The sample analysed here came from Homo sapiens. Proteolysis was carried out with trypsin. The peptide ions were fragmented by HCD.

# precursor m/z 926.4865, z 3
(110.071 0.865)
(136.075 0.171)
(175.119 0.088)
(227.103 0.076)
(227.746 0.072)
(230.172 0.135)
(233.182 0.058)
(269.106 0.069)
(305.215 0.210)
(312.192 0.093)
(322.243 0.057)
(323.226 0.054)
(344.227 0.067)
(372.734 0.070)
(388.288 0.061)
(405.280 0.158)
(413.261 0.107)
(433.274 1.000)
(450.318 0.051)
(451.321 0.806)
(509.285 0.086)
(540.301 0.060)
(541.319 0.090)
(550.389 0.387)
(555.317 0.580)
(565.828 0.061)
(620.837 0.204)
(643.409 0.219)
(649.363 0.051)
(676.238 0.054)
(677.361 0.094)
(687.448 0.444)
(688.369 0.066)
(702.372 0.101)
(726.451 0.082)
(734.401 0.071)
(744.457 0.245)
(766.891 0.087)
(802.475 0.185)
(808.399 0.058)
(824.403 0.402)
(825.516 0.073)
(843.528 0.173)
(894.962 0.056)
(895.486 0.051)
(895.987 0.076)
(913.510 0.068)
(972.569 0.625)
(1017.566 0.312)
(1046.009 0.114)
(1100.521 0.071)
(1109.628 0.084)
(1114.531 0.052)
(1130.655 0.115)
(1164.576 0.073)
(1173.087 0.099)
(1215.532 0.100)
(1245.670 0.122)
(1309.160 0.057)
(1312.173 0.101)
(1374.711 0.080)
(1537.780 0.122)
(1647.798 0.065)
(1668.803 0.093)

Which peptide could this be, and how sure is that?
(tmtpro)-QPLTVEHMYEDISQDHVK(tmtpro), 99%

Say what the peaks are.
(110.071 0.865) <imm(H)>
(136.075 0.171) <imm(Y)>
(175.119 0.088) <?>
(227.103 0.076) <?>
(227.746 0.072) <?>
(230.172 0.135) <?>
(233.182 0.058) <?>
(269.106 0.069) <HM internal>
(305.215 0.210) <whole tag>
(312.192 0.093) <PLT internal>
(322.243 0.057) <?>
(323.226 0.054) <?>
(344.227 0.067) <y3++>
(372.734 0.070) <?>
(388.288 0.061) <?>
(405.280 0.158) <a1+>
(413.261 0.107) <?>
(433.274 1.000) <b1+>
(450.318 0.051) <?>
(451.321 0.806) <y1+>
(509.285 0.086) <y6++>
(540.301 0.060) <PLTVE internal>
(541.319 0.090) <?>
(550.389 0.387) <y2+>
(555.317 0.580) <b7++>
(565.828 0.061) <y7++>
(620.837 0.204) <b8++>
(643.409 0.219) <b3+>
(649.363 0.051) <?>
(676.238 0.054) <?>
(677.361 0.094) <PLTVEH internal>
(687.448 0.444) <y3+>
(688.369 0.066) <?>
(702.372 0.101) <b9++>
(726.451 0.082) <b4-H2O+>
(734.401 0.071) <?>
(744.457 0.245) <b4+>
(766.891 0.087) <b10++>
(802.475 0.185) <y4+>
(808.399 0.058) <?>
(824.403 0.402) <b11++>
(825.516 0.073) <b5-H2O+>
(843.528 0.173) <b5+>
(894.962 0.056) <?>
(895.486 0.051) <?>
(895.987 0.076) <?>
(913.510 0.068) <y5-NH3+>
(972.569 0.625) <b6+>
(1017.566 0.312) <y6+>
(1046.009 0.114) <b15++>
(1100.521 0.071) <?>
(1109.628 0.084) <b7+>
(1114.531 0.052) <b16++>
(1130.655 0.115) <y7+>
(1164.576 0.073) <y17-NH3++>
(1173.087 0.099) <y17++>
(1215.532 0.100) <?>
(1245.670 0.122) <y8+>
(1309.160 0.057) <?>
(1312.173 0.101) <?>
(1374.711 0.080) <y9+>
(1537.780 0.122) <y10+>
(1647.798 0.065) <b11+>
(1668.803 0.093) <?>

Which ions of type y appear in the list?
y1, y2, y3, y4, y6, y7, y8, y9, y10 and y17.